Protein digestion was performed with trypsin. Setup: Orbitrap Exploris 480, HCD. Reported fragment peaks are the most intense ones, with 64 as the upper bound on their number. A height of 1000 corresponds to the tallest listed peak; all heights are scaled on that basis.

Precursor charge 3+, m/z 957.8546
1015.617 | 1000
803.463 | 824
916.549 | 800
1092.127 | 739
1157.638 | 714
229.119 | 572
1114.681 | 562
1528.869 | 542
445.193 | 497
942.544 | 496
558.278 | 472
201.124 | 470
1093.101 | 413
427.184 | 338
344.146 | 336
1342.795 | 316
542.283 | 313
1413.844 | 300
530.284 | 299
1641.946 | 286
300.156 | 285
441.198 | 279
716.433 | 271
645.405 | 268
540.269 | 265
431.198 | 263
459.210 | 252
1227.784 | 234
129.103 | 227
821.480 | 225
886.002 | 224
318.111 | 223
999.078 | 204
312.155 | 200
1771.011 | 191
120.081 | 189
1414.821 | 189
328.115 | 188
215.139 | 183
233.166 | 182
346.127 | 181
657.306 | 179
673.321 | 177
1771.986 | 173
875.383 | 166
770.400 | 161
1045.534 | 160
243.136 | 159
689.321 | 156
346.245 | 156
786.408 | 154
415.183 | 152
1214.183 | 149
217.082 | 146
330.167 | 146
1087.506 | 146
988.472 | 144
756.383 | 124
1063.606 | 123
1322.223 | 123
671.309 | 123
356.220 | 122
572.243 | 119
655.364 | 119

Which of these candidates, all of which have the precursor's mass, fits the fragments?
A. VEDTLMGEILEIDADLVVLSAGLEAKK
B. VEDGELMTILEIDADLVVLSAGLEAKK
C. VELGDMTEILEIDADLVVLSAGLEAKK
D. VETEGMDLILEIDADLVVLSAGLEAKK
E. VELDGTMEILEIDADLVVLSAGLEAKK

VEDTLMGEILEIDADLVVLSAGLEAKK, labeled A.

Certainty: firm, 99%
Peak annotations: 129.103 -> y1-H2O | 201.124 -> a2 | 215.139 -> int. TL | 217.082 -> int. DT | 229.119 -> b2 | 243.136 -> int. EI | 300.156 -> int. GEI | 312.155 -> int. DTL-H2O | 318.111 -> int. MGE | 328.115 -> int. EDT-H2O | 330.167 -> int. DTL | 344.146 -> b3 | 346.127 -> int. EDT | 346.245 -> y3 | 356.220 -> int. EIL | 415.183 -> int. IDAD | 427.184 -> b4-H2O | 431.198 -> int. LMGE | 445.193 -> b4 | 459.210 -> int. EDTL | 530.284 -> a5 | 540.269 -> b5-H2O | 558.278 -> b5 | 645.405 -> y6 | 671.309 -> b6-H2O | 689.321 -> b6 | 716.433 -> y7 | 803.463 -> y8 | 821.480 -> y16++ | 875.383 -> b8 | 886.002 -> y17++ | 916.549 -> y9 | 942.544 -> y18++ | 988.472 -> b9 | 999.078 -> y19++ | 1015.617 -> y10 | 1063.606 -> y20++ | 1092.127 -> y21++ | 1114.681 -> y11 | 1157.638 -> y22++ | 1214.183 -> y23++ | 1227.784 -> y12 | 1322.223 -> y25++ | 1342.795 -> y13 | 1413.844 -> y14 | 1528.869 -> y15 | 1641.946 -> y16 | 1771.011 -> y17